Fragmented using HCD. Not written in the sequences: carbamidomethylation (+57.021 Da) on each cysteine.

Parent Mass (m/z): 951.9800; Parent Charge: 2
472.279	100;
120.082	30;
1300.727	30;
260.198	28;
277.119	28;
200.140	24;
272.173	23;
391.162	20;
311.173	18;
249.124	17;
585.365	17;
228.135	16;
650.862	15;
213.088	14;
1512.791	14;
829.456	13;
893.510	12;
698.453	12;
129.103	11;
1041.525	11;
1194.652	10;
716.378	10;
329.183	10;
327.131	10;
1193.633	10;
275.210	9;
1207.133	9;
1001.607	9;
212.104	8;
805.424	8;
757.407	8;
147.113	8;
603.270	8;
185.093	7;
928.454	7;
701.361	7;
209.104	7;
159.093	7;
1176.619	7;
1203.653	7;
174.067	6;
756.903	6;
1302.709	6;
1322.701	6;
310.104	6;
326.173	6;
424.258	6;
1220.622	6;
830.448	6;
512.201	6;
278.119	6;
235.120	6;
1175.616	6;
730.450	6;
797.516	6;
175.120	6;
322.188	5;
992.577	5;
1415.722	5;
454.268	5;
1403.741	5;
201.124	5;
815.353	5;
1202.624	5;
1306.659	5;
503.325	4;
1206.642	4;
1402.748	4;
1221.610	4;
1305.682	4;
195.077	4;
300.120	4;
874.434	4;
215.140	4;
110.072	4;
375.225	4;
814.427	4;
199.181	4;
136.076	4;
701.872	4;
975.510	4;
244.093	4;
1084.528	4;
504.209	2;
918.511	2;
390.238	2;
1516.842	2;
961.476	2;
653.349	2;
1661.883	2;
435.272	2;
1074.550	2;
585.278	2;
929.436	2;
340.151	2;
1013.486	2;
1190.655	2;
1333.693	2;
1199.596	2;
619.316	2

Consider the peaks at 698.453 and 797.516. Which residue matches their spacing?
Observed 99.063, residue mass 99.068, matched to valine (V).

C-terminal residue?
K, that is, lysine.

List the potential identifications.
FENPDPSDGFVLIPDLK, probability 0.99

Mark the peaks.
y1 = 147.113, y2 = 260.198, y3 = 375.225, y4 = 472.279, y5 = 585.365, y6 = 698.453, y7 = 797.516, y9 = 1001.607, y12 = 1300.727, y12(2+) = 650.862, y14 = 1512.791, y14(2+) = 756.903, b2 = 277.119, b3 = 391.162, y1-18 = 129.103, y4-18 = 454.268, a2 = 249.124, internal-PS = 185.093, internal-NP = 212.104, internal-PD = 213.088, internal-EN = 244.093, internal-DPS = 300.120, internal-IPD = 326.173, internal-NPD = 327.131, internal-PSDGF = 504.209, internal-PDPSD = 512.201, immonium F = 120.082, y14(2+) M+1 = 757.407

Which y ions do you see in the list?
y1, y2, y3, y4, y5, y6, y7, y9, y12 and y14.

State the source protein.
m7GpppX diphosphatase (DCPS, Q96C86), residues 191 to 207.

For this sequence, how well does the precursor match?
The calculated m/z equals 951.9778; accordingly, the error equals +2.3 ppm.

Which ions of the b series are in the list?
b2 and b3.